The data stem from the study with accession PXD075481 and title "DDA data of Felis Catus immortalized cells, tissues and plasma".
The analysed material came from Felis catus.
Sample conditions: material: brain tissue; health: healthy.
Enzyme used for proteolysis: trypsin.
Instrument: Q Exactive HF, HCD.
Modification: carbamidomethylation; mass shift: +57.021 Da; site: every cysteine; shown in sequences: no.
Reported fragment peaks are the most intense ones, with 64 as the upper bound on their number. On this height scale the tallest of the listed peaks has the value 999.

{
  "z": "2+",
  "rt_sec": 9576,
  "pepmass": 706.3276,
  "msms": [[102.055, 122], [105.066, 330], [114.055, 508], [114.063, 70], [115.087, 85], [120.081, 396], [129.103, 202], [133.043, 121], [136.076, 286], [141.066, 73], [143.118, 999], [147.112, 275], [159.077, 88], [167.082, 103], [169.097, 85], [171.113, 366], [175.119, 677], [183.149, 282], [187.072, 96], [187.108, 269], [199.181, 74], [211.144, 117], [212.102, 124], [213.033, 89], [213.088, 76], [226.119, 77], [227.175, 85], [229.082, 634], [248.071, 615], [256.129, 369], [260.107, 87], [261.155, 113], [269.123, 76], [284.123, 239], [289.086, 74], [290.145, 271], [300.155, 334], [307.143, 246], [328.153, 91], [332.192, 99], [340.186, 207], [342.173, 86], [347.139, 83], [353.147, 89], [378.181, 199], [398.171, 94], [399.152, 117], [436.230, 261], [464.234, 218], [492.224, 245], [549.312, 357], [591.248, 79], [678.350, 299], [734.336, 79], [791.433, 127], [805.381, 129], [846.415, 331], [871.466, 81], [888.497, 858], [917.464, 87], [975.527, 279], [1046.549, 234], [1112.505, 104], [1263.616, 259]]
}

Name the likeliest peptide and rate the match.
#1 GIEGSYAELCANK (0.99)

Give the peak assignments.
102.055 -> Imm-E; 129.103 -> y1-H2O; 133.043 -> Imm-C(cam); 136.076 -> Imm-Y; 143.118 -> a2; 147.112 -> y1; 171.113 -> b2; 261.155 -> y2; 300.155 -> b3; 332.192 -> y3; 492.224 -> y4; 805.381 -> y7; 1112.505 -> y10

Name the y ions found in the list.
y1, y2, y3, y4, y7 and y10.

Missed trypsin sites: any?
None.

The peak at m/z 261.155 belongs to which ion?
The peak at m/z 261.155 comes from y2, that is, the last 2 residues (NK), charge 1+.

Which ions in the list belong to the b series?
b2 and b3.